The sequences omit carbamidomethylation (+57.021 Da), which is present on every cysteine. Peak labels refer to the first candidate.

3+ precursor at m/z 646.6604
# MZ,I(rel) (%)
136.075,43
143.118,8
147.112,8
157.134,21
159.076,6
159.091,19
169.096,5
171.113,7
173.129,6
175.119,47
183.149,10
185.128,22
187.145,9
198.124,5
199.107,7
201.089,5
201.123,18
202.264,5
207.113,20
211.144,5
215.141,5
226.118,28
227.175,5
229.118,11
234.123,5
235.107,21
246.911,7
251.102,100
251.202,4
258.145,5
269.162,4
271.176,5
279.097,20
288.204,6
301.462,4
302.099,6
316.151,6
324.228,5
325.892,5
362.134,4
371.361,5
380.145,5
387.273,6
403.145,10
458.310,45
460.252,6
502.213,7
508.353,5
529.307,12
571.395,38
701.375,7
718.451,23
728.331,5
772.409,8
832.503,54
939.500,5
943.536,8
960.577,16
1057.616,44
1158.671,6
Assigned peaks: 175.12 (y1 +R); 288.20 (y2 +L); 387.27 (y3 +V); 458.31 (y4 +A); 571.40 (y5 +L); 718.45 (y6 +F); 832.50 (y7 +N); 960.58 (y8 +Q); 1057.62 (y9 +P); 529.31 (y9^2); 1158.67 (y10 +T); 279.10 (b2 +DY); 380.15 (b3 +T); 271.18 (y2-NH3); 943.54 (y8-NH3); 362.13 (b3-H2O); 251.10 (a2); 143.12 (internal AV-CO); 157.13 (internal LA-CO); 159.08 (internal TG); 171.11 (internal AV); 173.13 (internal VT-CO); 185.13 (internal LA); 198.12 (internal PQ-CO); 199.11 (internal TP); 201.12 (internal VT); 226.12 (internal PQ); 302.10 (internal GED); 316.15 (internal DVT); 403.15 (internal TGED); 136.08 (imm. Y)
Sequence: DYTGEDVTPQNFLAVLR, probability 0.99
Mods: none
Chemical formula: C86H132N22O29
Calculated mass: 1936.9531 Da
Precursor mass error: +3.3 ppm
Cleavages seen: 12 of 16
Taxon: Homo sapiens
Residues the ladder does not order: D1-Y2, G4-V7

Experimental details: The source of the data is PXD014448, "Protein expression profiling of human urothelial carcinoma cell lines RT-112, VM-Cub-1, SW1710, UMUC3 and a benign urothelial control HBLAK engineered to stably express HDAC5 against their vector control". This sample is of Homo sapiens origin. Digestion enzyme: trypsin. Acquisition details: instrument Q Exactive, fragmentation HCD.